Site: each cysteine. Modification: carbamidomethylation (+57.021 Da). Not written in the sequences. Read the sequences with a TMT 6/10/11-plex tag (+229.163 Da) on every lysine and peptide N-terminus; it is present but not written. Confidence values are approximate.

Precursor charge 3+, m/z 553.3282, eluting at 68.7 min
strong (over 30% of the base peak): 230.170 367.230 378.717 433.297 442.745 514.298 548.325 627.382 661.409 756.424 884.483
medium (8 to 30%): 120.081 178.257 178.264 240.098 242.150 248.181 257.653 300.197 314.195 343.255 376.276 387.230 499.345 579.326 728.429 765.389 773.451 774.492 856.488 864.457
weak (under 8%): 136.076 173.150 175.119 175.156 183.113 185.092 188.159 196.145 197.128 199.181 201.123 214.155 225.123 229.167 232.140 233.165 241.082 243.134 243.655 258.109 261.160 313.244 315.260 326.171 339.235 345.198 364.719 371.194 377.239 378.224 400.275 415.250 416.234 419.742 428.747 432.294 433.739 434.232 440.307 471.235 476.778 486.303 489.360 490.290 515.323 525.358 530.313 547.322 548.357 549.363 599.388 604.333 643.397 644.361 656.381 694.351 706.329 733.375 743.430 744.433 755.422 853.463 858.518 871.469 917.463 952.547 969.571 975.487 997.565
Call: HFLEQLLDGK
P(correct): 99%
Explained intensity: 72%; Backbone bonds with an ion: 9 of 9; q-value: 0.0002; Observed mass: 1656.963 Da; Order taken from the database: none
What each peak is:
120.081 F immonium
214.155 int. QL-28
225.123 int. LE-18
230.170 cleaved tag
233.165 int. FL-28
240.098 int. EQ-18
242.150 int. QL
243.134 int. LE
257.653 b2^2
258.109 int. EQ
261.160 int. FL
314.195 b3^2
339.235 a1
367.230 b1
371.194 int. LEQ
376.276 y1
378.717 b4^2
433.297 y2
433.739 b5-18^2
434.232 b5-17^2
442.745 b5^2
486.303 a2
514.298 b2
530.313 y3-18
547.322 parent-18^3
548.325 y3
599.388 a3
604.333 b8-18^2
627.382 b3
643.397 y4-18
661.409 y4
728.429 a4
756.424 b4
774.492 y5
856.488 a5
884.483 b5
969.571 a6
997.565 b6

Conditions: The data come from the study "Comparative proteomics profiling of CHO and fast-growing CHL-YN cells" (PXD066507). Species: Cricetulus griseus. Recorded for this sample: tmt channels: CHO-K1-IgG cells, CHL-YN-IgG cells, lung tissue (triplicates); fraction: 24. Cleaved with trypsin. Recorded with HCD fragmentation (instrument: Orbitrap Fusion Lumos).